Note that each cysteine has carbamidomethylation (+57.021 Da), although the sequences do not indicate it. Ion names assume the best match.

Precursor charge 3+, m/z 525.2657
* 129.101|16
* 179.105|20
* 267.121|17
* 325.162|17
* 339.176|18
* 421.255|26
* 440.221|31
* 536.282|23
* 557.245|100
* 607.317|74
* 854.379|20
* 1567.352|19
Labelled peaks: {"421.255": "y3", "536.282": "y4", "557.245": "b6", "607.317": "y5", "854.379": "b9"}
Interpretation: HAGGYAPAEIADVFR - 90%
Modified residues: none; Chemical formula: C71H104N20O21; Precursor error: +4.3 ppm; Matched intensity: 64%; Measured neutral mass: 1572.775 Da

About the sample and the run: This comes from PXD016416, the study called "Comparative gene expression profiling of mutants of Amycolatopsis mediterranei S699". Sample species: Amycolatopsis mediterranei S699. Sample details: material: cells. The proteins underwent trypsin digestion. Spectrometer: Q Exactive.